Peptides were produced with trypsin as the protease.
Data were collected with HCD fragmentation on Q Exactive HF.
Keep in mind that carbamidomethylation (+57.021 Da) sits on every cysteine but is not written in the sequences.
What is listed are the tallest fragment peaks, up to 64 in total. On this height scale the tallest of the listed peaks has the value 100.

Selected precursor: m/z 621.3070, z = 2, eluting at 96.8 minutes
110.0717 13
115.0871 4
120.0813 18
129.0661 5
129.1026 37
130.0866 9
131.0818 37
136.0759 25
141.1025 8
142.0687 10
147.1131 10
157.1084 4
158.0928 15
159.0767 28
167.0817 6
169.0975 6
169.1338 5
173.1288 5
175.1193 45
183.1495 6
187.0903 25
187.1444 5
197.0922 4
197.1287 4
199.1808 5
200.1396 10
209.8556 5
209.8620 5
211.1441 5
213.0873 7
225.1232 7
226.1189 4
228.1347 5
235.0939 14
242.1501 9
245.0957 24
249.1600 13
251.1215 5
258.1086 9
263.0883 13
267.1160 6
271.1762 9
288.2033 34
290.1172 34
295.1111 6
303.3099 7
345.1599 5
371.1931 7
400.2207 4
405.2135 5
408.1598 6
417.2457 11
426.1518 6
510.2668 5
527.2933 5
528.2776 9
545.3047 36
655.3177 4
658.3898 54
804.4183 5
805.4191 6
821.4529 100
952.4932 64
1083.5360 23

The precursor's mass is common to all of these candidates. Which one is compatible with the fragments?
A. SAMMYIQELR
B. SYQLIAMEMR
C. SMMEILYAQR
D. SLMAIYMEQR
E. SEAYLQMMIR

SAMMYIQELR, choice A.

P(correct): 99%
Fragment matches: 175.12 -> y1; 288.20 -> y2; 417.25 -> y3; 545.30 -> y4; 658.39 -> y5; 821.45 -> y6; 952.49 -> y7; 1083.54 -> y8; 159.08 -> b2; 290.12 -> b3; 157.11 -> y1-H2O; 158.09 -> y1-NH3; 271.18 -> y2-NH3; 400.22 -> y3-NH3; 527.29 -> y4-H2O; 528.28 -> y4-NH3; 804.42 -> y6-NH3; 131.08 -> a2; 235.09 -> MM-CO internal; 242.15 -> IQ internal; 258.11 -> QE internal; 263.09 -> MM internal; 267.12 -> MY-CO internal; 295.11 -> MY internal; 371.19 -> IQE internal; 405.21 -> YIQ internal; 426.15 -> MMY internal; 136.08 -> immonium Y; 805.42 -> y6-NH3 13C